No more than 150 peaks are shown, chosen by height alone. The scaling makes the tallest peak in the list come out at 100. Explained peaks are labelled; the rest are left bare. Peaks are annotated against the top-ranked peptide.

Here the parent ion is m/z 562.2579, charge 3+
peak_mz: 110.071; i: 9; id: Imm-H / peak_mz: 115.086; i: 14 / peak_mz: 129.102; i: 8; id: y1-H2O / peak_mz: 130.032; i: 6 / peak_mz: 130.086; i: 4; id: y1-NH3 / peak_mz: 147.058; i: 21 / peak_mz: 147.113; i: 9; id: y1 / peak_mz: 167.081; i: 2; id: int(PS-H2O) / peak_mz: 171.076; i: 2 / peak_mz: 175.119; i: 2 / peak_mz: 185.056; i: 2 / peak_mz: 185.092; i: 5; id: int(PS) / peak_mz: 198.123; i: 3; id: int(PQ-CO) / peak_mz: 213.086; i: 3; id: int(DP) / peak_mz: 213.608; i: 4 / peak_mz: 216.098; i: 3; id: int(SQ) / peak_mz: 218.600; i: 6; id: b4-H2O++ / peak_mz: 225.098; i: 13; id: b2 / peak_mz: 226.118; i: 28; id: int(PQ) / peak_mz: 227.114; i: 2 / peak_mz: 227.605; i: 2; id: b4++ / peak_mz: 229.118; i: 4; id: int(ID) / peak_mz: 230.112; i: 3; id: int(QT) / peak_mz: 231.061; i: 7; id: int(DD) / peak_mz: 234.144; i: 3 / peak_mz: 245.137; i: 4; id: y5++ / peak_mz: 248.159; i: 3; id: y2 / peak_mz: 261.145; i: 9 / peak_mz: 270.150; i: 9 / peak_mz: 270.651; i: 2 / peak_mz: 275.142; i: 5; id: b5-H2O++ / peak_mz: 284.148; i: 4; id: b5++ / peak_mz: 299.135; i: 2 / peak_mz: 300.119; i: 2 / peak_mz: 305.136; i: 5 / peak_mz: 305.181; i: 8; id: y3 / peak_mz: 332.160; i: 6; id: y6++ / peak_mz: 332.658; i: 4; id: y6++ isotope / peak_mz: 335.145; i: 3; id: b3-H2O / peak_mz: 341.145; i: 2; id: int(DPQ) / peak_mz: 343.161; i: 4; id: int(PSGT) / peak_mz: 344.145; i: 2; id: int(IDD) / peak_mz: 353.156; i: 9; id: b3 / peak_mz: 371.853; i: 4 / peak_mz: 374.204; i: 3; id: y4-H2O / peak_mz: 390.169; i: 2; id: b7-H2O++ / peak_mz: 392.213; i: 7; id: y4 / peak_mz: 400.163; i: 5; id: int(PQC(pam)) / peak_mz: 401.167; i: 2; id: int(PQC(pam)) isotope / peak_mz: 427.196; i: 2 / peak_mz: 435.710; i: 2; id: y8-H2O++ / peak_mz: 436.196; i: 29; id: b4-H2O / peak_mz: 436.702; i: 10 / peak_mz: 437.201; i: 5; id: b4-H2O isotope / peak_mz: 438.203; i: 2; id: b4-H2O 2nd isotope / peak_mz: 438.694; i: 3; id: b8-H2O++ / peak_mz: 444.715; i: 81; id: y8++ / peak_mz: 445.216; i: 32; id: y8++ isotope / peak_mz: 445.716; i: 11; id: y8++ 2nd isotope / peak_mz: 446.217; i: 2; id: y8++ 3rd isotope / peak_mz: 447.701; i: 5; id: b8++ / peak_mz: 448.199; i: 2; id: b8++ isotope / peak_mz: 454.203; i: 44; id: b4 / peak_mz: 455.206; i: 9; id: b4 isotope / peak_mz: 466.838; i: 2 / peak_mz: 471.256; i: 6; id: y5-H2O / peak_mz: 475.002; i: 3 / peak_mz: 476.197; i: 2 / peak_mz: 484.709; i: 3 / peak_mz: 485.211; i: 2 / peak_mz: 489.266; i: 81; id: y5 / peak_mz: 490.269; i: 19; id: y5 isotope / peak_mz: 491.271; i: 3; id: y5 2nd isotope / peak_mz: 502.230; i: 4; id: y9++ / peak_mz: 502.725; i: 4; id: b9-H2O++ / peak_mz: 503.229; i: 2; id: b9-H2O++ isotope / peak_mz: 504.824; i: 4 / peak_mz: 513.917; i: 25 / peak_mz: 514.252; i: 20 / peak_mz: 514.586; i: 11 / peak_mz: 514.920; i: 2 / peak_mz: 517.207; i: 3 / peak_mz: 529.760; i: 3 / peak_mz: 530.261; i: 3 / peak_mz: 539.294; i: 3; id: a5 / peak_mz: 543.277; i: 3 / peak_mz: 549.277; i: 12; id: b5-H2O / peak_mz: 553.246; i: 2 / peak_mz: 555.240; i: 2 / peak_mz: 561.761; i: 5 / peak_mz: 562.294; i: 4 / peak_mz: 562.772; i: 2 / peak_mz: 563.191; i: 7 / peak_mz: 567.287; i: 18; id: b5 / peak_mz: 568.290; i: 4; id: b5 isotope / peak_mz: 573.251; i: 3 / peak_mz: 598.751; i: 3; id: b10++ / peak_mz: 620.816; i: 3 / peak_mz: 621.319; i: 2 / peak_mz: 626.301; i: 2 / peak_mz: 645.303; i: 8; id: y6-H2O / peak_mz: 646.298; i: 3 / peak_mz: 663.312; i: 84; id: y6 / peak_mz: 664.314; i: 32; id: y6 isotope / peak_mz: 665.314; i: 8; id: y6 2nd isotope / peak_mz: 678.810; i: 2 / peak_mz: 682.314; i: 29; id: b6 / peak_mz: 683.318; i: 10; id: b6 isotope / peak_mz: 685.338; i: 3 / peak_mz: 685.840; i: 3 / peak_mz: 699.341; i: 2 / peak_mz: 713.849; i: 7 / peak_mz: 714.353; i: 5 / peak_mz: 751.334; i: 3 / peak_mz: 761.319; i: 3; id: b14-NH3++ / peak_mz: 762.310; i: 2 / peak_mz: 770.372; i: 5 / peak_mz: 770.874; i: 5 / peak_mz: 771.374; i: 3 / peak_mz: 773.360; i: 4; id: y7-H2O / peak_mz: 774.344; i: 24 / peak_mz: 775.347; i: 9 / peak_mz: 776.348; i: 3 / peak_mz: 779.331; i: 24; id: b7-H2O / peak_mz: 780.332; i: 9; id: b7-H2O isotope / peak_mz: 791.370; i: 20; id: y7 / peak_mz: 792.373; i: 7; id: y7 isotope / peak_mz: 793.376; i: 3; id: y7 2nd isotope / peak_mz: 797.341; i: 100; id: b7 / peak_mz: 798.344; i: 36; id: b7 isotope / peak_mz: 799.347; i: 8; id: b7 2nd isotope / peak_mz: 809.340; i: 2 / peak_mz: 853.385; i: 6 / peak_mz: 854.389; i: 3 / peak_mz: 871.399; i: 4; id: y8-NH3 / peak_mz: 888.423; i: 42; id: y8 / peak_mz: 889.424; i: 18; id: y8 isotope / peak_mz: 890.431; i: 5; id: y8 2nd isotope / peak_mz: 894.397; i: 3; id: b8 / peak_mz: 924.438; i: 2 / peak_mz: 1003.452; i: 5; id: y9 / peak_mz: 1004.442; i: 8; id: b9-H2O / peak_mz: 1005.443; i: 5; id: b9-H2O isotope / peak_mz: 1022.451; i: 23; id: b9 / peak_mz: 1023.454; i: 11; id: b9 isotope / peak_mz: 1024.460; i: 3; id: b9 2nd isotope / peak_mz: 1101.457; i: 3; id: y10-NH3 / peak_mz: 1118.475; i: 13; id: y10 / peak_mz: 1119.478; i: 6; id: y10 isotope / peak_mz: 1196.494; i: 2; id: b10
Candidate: HSQTIDDPQC(pam)PSGTK (high)
PTMs: propionamide on C10; Molecular formula: C68H109N21O27S; Share of listed intensity explained: 78%; Bond coverage: 13 of 14; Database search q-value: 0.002; Protein match: Collagen alpha-1(IV) chain (COL4A1, P02462); Position in protein: 1451-1465; Neutral mass: 1683.752 Da; Order not fixed by the main ion series: H1-S2

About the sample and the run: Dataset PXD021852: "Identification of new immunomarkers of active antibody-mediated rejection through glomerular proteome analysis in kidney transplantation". Taxon: Homo sapiens. Sample conditions: material: laser-microdissected glomeruli from FFPE kidney allograft biopsy. For digestion, trypsin was used. The experiment used Orbitrap Fusion Lumos as its mass spectrometer.